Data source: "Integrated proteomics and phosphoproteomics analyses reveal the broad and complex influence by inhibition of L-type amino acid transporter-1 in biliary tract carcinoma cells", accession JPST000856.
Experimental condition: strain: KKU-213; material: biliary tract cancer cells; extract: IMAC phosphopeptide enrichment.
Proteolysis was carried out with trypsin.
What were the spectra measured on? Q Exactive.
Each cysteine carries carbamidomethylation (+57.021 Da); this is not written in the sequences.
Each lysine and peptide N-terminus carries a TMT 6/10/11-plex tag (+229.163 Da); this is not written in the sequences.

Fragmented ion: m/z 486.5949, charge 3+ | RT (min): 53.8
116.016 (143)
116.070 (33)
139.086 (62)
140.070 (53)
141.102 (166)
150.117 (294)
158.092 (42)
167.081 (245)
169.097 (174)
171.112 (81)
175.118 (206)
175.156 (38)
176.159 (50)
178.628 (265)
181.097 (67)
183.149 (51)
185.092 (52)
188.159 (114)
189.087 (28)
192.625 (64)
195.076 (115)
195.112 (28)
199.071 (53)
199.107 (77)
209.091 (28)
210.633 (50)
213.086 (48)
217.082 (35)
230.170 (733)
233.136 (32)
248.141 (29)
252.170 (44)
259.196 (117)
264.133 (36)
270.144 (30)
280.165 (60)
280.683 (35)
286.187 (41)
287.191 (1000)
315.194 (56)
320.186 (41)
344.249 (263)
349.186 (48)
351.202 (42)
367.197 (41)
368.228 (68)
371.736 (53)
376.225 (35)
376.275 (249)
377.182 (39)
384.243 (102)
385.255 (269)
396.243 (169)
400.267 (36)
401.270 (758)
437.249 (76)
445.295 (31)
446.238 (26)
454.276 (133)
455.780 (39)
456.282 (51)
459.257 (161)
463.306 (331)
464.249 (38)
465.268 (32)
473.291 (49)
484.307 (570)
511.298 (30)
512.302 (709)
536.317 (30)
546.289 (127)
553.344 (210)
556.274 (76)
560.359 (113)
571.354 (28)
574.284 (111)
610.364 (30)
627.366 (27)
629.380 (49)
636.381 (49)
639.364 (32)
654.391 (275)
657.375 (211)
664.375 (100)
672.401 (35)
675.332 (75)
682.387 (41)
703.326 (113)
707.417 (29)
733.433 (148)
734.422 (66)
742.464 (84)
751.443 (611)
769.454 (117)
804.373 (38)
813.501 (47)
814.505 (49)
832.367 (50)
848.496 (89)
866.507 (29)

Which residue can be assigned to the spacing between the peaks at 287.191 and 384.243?
The gap is 97.052, which matches proline (P), residue mass 97.053.

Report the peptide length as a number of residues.
11 residues in total.

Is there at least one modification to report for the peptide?
Yes, specifically phosphorylation on S8.

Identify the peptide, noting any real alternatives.
GPQPPTVS(ph)PIR, 95%

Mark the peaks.
y1 (175.118), y3 (385.255), b1 (287.191), b2 (384.243), b3 (512.302), y1-NH3 (158.092), y3-NH3 (368.228), y4-H3PO4 (454.276), y5-H3PO4 (553.344), y6-H3PO4 (654.391), y7-H3PO4 (751.443), y7-H3PO4^2+ (376.225), y8-H3PO4 (848.496), a1 (259.196), a3 (484.307), cleaved tag (230.170)

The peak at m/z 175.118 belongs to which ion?
That's y1 at m/z 175.118, in other words the last residue (R), charge 1+.

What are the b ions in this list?
b1, b2 and b3.

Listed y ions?
y1 and y3.